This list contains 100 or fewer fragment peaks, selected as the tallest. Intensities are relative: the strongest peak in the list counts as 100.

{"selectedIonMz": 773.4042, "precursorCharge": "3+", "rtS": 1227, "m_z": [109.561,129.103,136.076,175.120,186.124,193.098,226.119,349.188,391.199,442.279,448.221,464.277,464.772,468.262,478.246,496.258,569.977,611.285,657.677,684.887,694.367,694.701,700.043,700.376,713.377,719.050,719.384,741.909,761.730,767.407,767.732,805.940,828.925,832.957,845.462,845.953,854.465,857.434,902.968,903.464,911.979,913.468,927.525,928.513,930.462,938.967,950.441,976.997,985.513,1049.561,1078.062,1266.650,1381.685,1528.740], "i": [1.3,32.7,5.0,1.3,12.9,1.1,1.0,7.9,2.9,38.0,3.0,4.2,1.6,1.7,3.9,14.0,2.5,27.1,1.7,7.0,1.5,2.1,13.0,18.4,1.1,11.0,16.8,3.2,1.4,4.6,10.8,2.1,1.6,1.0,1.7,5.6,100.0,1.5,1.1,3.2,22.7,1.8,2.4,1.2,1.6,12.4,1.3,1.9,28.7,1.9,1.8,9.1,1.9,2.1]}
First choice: FGKYDPQNPTKDRITDIGPR, probable, 90%
PTMs: none; Chemical formula: C102H160N30O32; Calculated monoisotopic mass: 2317.1815 Da; Mass error: +4.0 ppm; Matched intensity: 64%; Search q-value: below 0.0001; Source protein: Dissimilatory sulfite reductase beta subunit (SAMN02745219_00873, A0A1M6DA33); Measured neutral mass: 2317.191 Da
Peak identities: y1 (175.120), y4 (442.279), y8^2+ (464.277), y12^2+ (684.887), y13^2+ (741.909), y14^2+ (805.940), y15^2+ (854.465), y16^2+ (911.979), b4 (496.258), b5 (611.285), b8 (950.441), b16^2+ (938.967), y15-H2O^2+ (845.462), y15-NH3^2+ (845.953), y16-H2O^2+ (902.968), y16-NH3^2+ (903.464), b4-H2O (478.246), b16-NH3^2+ (930.462), a4 (468.262), prec-H2O^3+ (767.407), prec-NH3^3+ (767.732), GK internal (186.124), PQ internal (226.119), GKY internal (349.188), imm Y (136.076)

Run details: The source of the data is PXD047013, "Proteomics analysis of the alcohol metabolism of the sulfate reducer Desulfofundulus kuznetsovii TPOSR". Sample organism: Desulfofundulus sp. TPOSR. Cell pellets sonicated in Tris-HCl, reduced (DTT), denatured (urea), alkylated (acrylamide), protein aggregation capture on magnetic beads, trypsin digestion, C8 cleanup; nanoLC C18 50 min gradient, Orbitrap Exploris 480 MS/MS, label-free quantification. Conditions of this sample: strain: TPOSR (DSM 110707); genome: GCF_011393055.1; material: cells; treatment: lactate (20 mM) as electron donor; time: mid-exponential phase. Proteins were subjected to digestion with trypsin. Tandem mass spectra were obtained on Orbitrap Exploris 480 by means of HCD fragmentation.